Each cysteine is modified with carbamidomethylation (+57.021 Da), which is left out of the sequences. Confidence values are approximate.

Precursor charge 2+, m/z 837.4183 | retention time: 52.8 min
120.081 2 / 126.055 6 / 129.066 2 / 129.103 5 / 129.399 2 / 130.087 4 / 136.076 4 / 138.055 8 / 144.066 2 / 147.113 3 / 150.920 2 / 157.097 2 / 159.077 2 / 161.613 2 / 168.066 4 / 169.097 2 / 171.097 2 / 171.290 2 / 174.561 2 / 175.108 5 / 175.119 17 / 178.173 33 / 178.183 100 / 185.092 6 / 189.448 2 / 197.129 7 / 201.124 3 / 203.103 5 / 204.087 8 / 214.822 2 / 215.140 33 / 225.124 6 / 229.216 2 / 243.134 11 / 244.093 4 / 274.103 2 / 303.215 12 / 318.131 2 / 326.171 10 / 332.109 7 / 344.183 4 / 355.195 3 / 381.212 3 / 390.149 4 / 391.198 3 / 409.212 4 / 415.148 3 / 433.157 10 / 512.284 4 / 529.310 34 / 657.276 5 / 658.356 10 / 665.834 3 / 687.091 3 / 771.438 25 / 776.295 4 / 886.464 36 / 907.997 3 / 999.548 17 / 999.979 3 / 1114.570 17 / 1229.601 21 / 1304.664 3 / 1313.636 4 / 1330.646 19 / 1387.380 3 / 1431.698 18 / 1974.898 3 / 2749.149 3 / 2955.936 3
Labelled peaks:
175.119: y1 +R
303.215: y2 +K
529.310: y4 +PE
658.356: y5 +E
771.438: y6 +L
886.464: y7 +D
999.548: y8 +I
1114.570: y9 +D
1229.601: y10 +D
1330.646: y11 +T
665.834: y11 2+
1431.698: y12 +T
243.134: b2 +EI
344.183: b3 +T
512.284: y4-NH3
1313.636: y11-NH3
225.124: b2-H2O
326.171: b3-H2O
657.276: b6-H2O
215.140: a2
175.108: int. TT-CO
185.092: int. TT-H2O
203.103: int. TT
318.131: int. TTD
332.109: int. TDD
355.195: int. PEK
433.157: int. TTDD
Interpretation: EITTDDIDLEPEKR [0.99]
PTMs: none | Formula: C70H116N18O29 | Calculated monoisotopic mass: 1672.8156 Da | Bond coverage: 11 of 13 | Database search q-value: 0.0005 | Source protein: DmX-like protein 2 (Dmxl2, Q8BPN8) | Residues: 1475-1488 | Organism: Mus musculus | Measured neutral mass: 1672.822 Da | Specificity: one end was not made by the enzyme

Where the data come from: Proteins reduced (DTT), alkylated (iodoacetamide), trypsin digested twice, desalted on C18/HLB; intact glycopeptides enriched by Oasis MAX and/or ZIC-HILIC in different orders; some treated with exoglycosidases; LC-MS/MS on Orbitrap Fusion Lumos with stepped collision energy. Sample conditions: organism: Mus musculus; material: brain; treatment: fucosidase. enzyme=trypsin. Acquisition: HCD on Orbitrap Fusion Lumos.